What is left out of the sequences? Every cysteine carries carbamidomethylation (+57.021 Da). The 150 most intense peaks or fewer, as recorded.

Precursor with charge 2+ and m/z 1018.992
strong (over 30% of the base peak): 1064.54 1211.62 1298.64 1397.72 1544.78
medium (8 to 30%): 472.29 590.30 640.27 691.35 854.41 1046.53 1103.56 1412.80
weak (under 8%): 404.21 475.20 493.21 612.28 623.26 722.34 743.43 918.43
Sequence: NYSQFVSFPIYTWQEK
Estimated probability: 99%
Modifications: none; Chemical formula: C98H133N21O27; Backbone bonds with an ion: 9 of 15; Neutral mass: 2035.969 Da
Assignments:
mz,ion
404.21,y3
475.20,b4-H2O
493.21,b4
590.30,y4
623.26,b5-NH3
640.27,b5
691.35,y5
854.41,y6
1046.53,y8-H2O
1064.54,y8
1211.62,y9
1298.64,y10
1397.72,y11
1544.78,y12

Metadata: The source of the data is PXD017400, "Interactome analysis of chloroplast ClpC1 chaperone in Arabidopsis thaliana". Sample: Arabidopsis thaliana. Sample conditions: material: rosette leaf, StrepTactin affinity eluate. Peptides were generated by digestion with trypsin. Source instrument: Q Exactive.